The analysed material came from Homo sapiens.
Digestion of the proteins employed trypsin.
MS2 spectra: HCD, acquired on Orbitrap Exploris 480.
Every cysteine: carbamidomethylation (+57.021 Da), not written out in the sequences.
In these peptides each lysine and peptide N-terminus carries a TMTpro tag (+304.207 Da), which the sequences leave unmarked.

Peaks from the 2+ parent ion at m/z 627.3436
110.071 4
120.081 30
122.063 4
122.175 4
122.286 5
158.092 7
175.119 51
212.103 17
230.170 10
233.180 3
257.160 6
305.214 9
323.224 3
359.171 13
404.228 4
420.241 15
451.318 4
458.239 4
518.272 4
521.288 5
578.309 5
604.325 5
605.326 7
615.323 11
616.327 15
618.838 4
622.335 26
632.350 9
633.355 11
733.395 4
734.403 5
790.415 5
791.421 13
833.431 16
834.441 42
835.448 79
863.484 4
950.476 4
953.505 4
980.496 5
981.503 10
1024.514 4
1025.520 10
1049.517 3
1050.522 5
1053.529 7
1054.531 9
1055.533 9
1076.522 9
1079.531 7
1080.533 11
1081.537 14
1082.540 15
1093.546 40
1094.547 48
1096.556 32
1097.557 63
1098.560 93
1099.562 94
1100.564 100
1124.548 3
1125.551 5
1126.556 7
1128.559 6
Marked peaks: 175.119 = y1, 632.350 = y5, 733.395 = y6, 834.441 = y7, 420.241 = b1, 521.288 = b2, 622.335 = b3, 833.431 = b5, 980.496 = b6, 158.092 = y1-NH3, 257.160 = y2-NH3, 404.228 = y3-NH3, 518.272 = y4-NH3, 615.323 = y5-NH3, 604.325 = b3-H2O, 359.171 = internal PNF, 458.239 = internal PNFV, 120.081 = imm(F), 305.214 = tag ion
Suggested sequence: N[+0.9840]TTPNFVR
Conf.: 0.99
Modified residues: deamidation on N1 | Calculated monoisotopic mass: 1252.6736 Da | Intensity explained: 25% | Bonds covered: 6 of 7 | From protein: Myosin-11 (MYH11, P35749) | Organism: Homo sapiens | Precursor neutral mass: 1252.673 Da